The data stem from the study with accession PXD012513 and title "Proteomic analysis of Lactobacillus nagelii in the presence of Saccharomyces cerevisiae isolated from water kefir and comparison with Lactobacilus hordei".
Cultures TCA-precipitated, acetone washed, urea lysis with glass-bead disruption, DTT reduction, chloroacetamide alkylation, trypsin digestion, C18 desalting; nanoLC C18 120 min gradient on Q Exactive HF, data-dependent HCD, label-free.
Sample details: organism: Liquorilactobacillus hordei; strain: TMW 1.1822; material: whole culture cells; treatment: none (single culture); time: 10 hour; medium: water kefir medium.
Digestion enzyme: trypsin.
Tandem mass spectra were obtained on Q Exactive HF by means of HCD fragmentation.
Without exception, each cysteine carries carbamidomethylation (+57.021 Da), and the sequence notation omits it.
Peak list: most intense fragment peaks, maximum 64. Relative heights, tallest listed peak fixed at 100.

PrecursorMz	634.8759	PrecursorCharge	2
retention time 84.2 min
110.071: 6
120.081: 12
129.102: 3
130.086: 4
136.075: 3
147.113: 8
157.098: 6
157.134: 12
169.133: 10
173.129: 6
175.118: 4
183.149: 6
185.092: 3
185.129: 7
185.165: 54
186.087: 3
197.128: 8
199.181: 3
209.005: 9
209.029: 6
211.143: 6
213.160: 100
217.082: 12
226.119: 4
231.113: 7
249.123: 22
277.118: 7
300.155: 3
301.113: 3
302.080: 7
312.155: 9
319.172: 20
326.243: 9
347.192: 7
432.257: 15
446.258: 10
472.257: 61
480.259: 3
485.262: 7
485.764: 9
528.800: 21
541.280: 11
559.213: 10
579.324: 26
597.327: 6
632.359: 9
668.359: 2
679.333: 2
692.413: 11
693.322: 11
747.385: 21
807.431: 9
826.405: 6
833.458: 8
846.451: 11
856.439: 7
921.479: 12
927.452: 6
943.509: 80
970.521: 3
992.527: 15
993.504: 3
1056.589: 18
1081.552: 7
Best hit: LVLPVDSVVAEK (very high)
PTMs: none | Chemical formula: C58H101N13O18 | Backbone bonds with an ion: 8 of 11 | Protein match: Phosphoglycerate kinase (pgk, A0A3Q8C902) | Protein positions: 263-274 | Organism: Liquorilactobacillus hordei | Order taken from the database: L1-V2, S7-V8, A10-E11
Peaks accounted for: y1 +K 147.113, y3 +AE 347.192, y4 +V 446.258, y6 +SV 632.359, y7 +D 747.385, y8 +V 846.451, y9 +P 943.509, y9^2 472.257, y10 +L 1056.589, y10^2 528.800, b2 +LV 213.160, b3 +L 326.243, y1-H2O 129.102, y1-NH3 130.086, a2 185.165, PV-CO internal 169.133, LP-CO internal 183.149, PV internal 197.128, LP internal 211.143, VAE internal 300.155, PVD internal 312.155, PVDSVV internal 597.327